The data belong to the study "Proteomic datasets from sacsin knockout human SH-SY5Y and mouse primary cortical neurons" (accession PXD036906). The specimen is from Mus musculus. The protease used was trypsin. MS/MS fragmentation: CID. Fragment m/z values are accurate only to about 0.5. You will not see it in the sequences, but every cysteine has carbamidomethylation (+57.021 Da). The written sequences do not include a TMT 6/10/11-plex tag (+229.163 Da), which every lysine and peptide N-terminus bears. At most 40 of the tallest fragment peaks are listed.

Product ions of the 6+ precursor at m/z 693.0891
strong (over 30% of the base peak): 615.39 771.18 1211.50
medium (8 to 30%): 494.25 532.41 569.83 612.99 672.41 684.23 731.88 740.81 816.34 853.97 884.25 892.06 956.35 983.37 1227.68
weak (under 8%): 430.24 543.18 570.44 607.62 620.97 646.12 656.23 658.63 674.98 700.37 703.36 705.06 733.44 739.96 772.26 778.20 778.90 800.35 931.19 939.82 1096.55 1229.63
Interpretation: IEASKNELHNLLDKPQLQGIPVLVLGNKR (99%)
Modifications: only the fixed ones
Chemical formula: C176[13C]16H326N46[15N]4O50
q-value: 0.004
Protein match: ADP-ribosylation factor-like protein 8A (Arl8a, Q8VEH3)
Protein positions: 104-132
Neutral mass: 4152.491 Da
Residues whose order the peaks leave open: I1-A3, S4-K5, N6-L8, L11-K14, P15-I20, P21-V24, K28-R29
Assignments: 494.25 (b5²⁺) | 532.41 (y2) | 543.18 (b3) | 612.99 (y9²⁺) | 615.39 (b7²⁺ or y15-NH3³⁺) | 646.12 (y3) | 672.41 (b8²⁺) | 703.36 (y4) | 740.81 (b9²⁺) | 816.34 (y5) | 853.97 (y19³⁺) | 892.06 (y20³⁺) | 931.19 (y15²⁺)